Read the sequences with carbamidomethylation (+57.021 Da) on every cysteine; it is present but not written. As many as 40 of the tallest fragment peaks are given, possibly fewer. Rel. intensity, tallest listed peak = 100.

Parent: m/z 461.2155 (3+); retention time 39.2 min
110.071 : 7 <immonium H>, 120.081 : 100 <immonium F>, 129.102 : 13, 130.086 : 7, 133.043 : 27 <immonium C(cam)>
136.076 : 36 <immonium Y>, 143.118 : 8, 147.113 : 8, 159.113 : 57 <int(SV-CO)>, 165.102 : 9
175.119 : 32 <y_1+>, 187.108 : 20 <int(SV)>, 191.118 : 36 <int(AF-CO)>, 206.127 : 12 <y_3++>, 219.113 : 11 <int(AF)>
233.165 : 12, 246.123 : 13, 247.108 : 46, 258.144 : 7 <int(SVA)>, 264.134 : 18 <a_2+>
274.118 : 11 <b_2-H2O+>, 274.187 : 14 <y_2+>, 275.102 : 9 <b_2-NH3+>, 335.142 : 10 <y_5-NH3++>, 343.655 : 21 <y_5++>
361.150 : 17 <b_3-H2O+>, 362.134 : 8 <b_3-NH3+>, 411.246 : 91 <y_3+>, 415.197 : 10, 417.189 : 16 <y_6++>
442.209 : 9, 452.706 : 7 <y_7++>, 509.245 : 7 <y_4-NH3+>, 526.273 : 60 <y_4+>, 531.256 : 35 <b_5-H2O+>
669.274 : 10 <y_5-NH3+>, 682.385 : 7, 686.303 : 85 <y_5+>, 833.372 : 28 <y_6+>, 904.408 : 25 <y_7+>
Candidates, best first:
1. QYSVAFCN(+0.98)HVR [99%]
Mods: deamidation on N8; Molecular formula: C60H88N18O18S; Precursor error: +0.1 ppm; Intensity explained: 85%; Cleavages seen: 7 of 10; Protein: Protein Niban 1 (NIBAN1, Q9BZQ8); Location: 35-45; Neutral mass: 1380.625 Da; Order not shown by the fragments: Q1-V4

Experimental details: Species: Homo sapiens. Sample details: clinical group: histologically normal; time: adult; material: urinary bladder; extract: basic reversed-phase peptide fractionation; method: basic reversed-phase fractionation, LTQ Orbitrap Elite; fraction: 07. Protease: trypsin. Peptides were fragmented with HCD.